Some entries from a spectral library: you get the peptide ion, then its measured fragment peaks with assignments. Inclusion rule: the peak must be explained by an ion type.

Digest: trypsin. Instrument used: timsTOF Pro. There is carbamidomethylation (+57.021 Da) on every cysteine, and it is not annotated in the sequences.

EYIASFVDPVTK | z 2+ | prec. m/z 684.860
<peaks>
1. 248.162=9 <y(2)>
2. 265.120=40 <a(2)>
3. 275.105=4 <b(2)-18>
4. 277.154=3 <internal-YI>
5. 293.115=46 <b(2)>
6. 388.187=20 <b(3)-18>
7. 405.212=5 <internal-ASFV>
8. 406.198=24 <b(3)>
9. 413.202=5 <internal-DPVT>
10. 444.282=79 <y(4)>
11. 459.225=9 <b(4)-18>
12. 477.236=7 <b(4)>
13. 559.309=33 <y(5)>
14. 658.378=43 <y(6)>
15. 693.327=6 <b(6)-18>
16. 805.448=42 <y(7)>
17. 874.473=4 <y(8)-18>
18. 892.480=95 <y(8)>
19. 945.505=8 <y(9)-18>
20. 963.517=100 <y(9)>
21. 1058.585=5 <y(10)-18>
22. 1076.604=33 <y(10)>
</peaks>
Estimated confidence: 0.99

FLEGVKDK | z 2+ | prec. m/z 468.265
<peaks>
1. 233.166=4 <a(2)>
2. 262.142=16 <y(2)>
3. 300.157=4 <internal-LEG>
4. 372.227=10 <y(3)-18>
5. 390.237=28 <y(3)>
6. 414.237=2 <internal-EGVK>
7. 489.311=5 <y(4)>
8. 528.314=5 <y(5)-18>
9. 546.293=3 <b(5)>
10. 546.327=46 <y(5)>
11. 657.360=32 <b(6)-17>
12. 675.369=100 <y(6)>
13. 770.443=3 <y(7)-18>
14. 788.452=30 <y(7)>
15. 935.519=14 <parent>
</peaks>
Estimated confidence: 0.99